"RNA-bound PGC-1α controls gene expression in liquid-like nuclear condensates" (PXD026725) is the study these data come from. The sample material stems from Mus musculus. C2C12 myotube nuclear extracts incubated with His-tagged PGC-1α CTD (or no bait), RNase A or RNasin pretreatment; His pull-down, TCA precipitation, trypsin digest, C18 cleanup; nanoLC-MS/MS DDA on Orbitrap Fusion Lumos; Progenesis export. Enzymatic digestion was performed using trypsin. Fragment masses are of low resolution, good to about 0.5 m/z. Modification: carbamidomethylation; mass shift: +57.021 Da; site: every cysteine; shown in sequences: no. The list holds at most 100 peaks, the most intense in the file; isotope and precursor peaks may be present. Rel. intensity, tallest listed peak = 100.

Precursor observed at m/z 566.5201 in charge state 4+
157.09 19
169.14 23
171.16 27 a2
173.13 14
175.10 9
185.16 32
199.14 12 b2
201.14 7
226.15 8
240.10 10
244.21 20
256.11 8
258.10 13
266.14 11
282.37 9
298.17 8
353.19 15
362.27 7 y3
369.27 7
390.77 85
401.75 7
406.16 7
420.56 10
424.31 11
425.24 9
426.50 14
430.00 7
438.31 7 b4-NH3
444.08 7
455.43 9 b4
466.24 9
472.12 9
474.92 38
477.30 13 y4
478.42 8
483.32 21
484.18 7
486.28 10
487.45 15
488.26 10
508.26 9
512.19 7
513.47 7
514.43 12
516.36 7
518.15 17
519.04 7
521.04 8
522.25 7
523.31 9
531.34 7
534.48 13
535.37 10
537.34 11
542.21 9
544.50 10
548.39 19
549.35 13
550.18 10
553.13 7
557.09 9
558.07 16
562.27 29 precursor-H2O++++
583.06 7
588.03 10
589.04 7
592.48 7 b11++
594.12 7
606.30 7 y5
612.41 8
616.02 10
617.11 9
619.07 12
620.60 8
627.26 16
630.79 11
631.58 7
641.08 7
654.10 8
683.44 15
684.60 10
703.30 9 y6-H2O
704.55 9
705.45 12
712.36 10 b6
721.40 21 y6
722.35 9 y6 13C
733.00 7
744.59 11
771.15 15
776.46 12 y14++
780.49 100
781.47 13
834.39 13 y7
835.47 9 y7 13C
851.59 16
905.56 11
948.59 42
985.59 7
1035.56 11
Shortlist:
1) VVKQPCPSDGDM[+15.9949]VIDEDKSK, 99%
Elemental formula: C93H155N25O36S2
Explained intensity: 15%
Backbone bonds with an ion: 9 of 19
Taxon: Mus musculus
Neutral mass: 2262.051 Da
Residues the ladder does not order: K3-Q4, P5-C6, P7-D11, M12-V13, K18-K20